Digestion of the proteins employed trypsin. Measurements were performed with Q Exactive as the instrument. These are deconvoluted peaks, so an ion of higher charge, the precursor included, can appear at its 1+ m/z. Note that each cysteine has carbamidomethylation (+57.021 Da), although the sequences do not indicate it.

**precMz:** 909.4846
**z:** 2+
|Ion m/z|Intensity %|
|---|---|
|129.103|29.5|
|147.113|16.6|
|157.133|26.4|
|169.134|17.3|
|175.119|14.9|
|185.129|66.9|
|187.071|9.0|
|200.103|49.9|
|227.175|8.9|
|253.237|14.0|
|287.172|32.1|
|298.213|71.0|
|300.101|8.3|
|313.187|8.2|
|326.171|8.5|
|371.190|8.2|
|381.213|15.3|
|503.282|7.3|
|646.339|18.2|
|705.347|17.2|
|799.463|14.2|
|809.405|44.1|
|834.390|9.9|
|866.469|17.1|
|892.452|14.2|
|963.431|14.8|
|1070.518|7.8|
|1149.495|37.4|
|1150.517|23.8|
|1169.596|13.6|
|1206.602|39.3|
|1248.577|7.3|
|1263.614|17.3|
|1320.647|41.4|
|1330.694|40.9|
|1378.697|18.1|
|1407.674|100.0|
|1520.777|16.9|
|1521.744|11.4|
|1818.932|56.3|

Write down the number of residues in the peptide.
A total of 18 residues.

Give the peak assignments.
129.103: y1-H2O | 147.113: y1 | 157.133: a2 | 185.129: b2 | 187.071: int. DA | 227.175: int. II | 298.213: b3 | 646.339: y6 | 809.405: y7 | 1206.602: y11 | 1263.614: y12 | 1320.647: y13 | 1407.674: y14

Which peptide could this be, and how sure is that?
AIIISGGPNSVYAEDALK
Conf.: 0.99
Other candidates: none

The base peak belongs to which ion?
m/z 1407.674 is y14: the last 14 residues (SGGPNSVYAEDALK), charge 1+.

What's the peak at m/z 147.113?
m/z 147.113 is assigned as y1, that is, the last residue (K), charge 1+.

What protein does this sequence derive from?
GMP synthase (glutamine-hydrolyzing) (NEMVEDRAFT_v1g191624, A7SNA7), residues 79 to 96.

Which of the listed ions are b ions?
b2 and b3.